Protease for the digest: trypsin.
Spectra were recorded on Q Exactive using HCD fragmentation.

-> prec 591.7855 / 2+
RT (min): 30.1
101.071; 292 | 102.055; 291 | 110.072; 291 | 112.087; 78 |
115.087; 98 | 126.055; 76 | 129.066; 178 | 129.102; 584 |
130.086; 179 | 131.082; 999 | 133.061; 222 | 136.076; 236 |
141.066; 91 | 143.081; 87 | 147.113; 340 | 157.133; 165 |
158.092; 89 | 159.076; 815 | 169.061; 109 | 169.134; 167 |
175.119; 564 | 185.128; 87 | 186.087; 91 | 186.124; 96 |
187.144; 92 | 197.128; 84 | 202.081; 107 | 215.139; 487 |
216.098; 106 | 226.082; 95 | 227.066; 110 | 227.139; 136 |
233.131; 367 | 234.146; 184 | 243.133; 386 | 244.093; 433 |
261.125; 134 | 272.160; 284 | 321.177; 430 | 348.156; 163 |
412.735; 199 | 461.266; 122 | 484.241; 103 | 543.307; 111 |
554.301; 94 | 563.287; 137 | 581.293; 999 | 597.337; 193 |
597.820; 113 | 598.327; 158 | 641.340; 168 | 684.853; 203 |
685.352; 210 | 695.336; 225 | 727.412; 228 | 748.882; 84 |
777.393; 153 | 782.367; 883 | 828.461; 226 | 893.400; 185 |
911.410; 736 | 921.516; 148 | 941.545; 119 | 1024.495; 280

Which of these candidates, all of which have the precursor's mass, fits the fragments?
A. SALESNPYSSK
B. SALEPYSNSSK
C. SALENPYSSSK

Choice A (SALESNPYSSK). Count of matched b and y ions: 11 for A, 8 for B and 8 for C.

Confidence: very strong, 99%
Labelled peaks: imm E = 102.06 | y1-H2O = 129.10 | y1-NH3 = 130.09 | a2 = 131.08 | imm Y = 136.08 | b2-H2O = 141.07 | y1 = 147.11 | int. AL-CO = 157.13 | b2 = 159.08 | int. AL = 185.13 | int. SN = 202.08 | int. LE-CO = 215.14 | int. PY-CO = 233.13 | y2 = 234.15 | int. LE = 243.13 | int. PY = 261.13 | b3 = 272.16 | y3 = 321.18 | int. PYS = 348.16 | y4 = 484.24 | y5-H2O = 563.29 | y5 = 581.29 | y6 = 695.34 | y7 = 782.37 | y8-H2O = 893.40 | y8 = 911.41 | y9 = 1024.50